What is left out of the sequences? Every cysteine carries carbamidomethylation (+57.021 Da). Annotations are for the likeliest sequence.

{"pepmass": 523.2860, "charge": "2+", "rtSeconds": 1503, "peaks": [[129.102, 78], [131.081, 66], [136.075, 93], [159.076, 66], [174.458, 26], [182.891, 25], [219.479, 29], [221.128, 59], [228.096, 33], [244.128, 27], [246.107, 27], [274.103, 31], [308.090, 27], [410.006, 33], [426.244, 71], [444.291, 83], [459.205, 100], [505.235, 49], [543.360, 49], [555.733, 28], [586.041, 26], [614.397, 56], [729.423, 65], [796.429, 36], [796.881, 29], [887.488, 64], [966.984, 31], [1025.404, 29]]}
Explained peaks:
131.08 a2
159.08 b2
228.10 b3-H2O
246.11 b3
274.10 SAD internal
444.29 y4
543.36 y5
614.40 y6
729.42 y7
887.49 y9
Match: SASADAVLVGR (99%)
PTMs: none; Mass error: +1.0 ppm; Intensity explained: 40%; Bonds covered: 6 of 10; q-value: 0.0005; Protein match: Conserved transmembrane protein (MSMEI_6060, I7GFI8); Protein positions: 51-61; Precursor neutral mass: 1044.557 Da

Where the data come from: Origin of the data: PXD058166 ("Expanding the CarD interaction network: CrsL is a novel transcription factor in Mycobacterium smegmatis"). The sample comes from Mycolicibacterium smegmatis. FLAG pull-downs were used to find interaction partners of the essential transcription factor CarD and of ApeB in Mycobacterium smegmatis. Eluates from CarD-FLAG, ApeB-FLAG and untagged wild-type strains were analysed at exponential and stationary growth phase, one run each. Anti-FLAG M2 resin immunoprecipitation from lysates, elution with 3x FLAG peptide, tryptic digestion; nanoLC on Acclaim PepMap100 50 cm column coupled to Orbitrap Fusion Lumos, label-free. Recorded for this sample: material: cells; genotype: CarD-FLAG; treatment: anhydrotetracycline induction; dose: 1 ng/mL anhydrotetracycline; time: stationary phase (24 h); medium: Middlebrook 7H9 with 0.2% glycerol and 0.05% Tween 80; extract: anti-FLAG immunoprecipitation eluate. The protease used was trypsin. Acquired on Orbitrap Fusion Lumos with HCD.